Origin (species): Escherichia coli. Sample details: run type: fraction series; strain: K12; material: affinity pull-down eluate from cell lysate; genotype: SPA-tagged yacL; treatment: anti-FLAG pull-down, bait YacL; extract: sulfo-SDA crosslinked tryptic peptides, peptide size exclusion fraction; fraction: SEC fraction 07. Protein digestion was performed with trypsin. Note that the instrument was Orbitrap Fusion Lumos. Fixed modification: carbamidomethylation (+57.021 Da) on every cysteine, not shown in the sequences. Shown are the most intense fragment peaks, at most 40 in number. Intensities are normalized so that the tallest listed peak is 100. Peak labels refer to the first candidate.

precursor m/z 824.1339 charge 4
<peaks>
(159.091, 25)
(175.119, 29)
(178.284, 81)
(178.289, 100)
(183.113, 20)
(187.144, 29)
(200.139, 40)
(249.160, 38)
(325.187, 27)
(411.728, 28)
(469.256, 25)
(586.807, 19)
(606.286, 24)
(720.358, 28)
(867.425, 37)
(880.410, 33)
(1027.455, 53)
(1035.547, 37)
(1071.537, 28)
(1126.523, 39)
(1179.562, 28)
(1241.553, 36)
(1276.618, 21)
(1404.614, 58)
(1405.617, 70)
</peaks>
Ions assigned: y1 at 175.119 | y3 at 469.256 | y5 at 720.358 | y6 at 867.425 | y7 at 1027.455 | y8 at 1126.523 | y9 at 1241.553 | y10 at 1404.614 | y10 M+1 at 1405.617
Peptide: KDLELGGHM[Oxidation]ASFQSSATIYDVCFNHFFR 0.90
Modifications: oxidation on M9
Formula: C147H213N39O44S2
Error: -0.2 ppm
Intensity explained: 39%
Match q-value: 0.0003
Protein's organism: Escherichia coli